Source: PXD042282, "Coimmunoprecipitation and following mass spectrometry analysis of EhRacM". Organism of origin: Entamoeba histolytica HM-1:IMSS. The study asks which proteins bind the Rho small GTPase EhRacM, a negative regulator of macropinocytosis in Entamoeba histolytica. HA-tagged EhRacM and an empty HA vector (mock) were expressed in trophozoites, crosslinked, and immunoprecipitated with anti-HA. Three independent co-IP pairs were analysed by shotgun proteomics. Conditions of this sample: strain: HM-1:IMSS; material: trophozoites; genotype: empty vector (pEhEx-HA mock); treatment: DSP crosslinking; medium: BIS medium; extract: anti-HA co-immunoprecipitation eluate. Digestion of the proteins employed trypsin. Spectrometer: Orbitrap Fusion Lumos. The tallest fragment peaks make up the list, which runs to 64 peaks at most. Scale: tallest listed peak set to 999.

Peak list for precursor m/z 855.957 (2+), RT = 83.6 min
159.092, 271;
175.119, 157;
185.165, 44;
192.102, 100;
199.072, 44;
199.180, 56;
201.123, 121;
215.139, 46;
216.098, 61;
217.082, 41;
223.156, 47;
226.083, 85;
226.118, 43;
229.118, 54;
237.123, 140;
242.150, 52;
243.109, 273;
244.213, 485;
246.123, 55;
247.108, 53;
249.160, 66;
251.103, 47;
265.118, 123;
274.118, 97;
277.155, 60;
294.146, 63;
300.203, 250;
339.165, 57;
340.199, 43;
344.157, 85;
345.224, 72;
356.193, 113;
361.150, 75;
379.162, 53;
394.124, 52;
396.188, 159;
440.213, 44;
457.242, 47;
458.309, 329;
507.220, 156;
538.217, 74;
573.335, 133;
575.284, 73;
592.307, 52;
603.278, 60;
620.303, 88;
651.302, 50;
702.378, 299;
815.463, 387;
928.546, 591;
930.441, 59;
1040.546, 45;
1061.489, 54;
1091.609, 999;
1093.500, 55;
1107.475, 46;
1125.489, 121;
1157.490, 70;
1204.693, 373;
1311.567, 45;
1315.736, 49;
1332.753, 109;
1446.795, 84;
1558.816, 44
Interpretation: YTNQLYLIEDLGLR [99%]
Elemental formula: C78H123N19O24; Theoretical neutral mass: 1709.8988 Da; Intensity explained: 65%; Bonds covered: 11 of 13; Measured neutral mass: 1709.899 Da; Residues whose order the peaks leave open: Y1-T2, G12-L13
Fragment ions:
| m/z | ion |
|---|---|
| 175.119 | y1 |
| 201.123 | int DL-CO |
| 216.098 | int TN |
| 229.118 | int DL |
| 237.123 | a2 |
| 242.150 | int QL |
| 243.109 | int NQ |
| 247.108 | b2-H2O |
| 249.160 | int LY-CO |
| 265.118 | b2 |
| 277.155 | int LY |
| 344.157 | int TNQ |
| 345.224 | y3 |
| 356.193 | int NQL |
| 361.150 | b3-H2O |
| 379.162 | b3 |
| 457.242 | int TNQL |
| 458.309 | y4 |
| 507.220 | b4 |
| 573.335 | y5 |
| 592.307 | a5 |
| 603.278 | b5-NH3 |
| 620.303 | b5 |
| 702.378 | y6 |
| 815.463 | y7 |
| 928.546 | y8 |
| 1091.609 | y9 |
| 1204.693 | y10 |
| 1315.736 | y11-NH3 |
| 1332.753 | y11 |
| 1446.795 | y12 |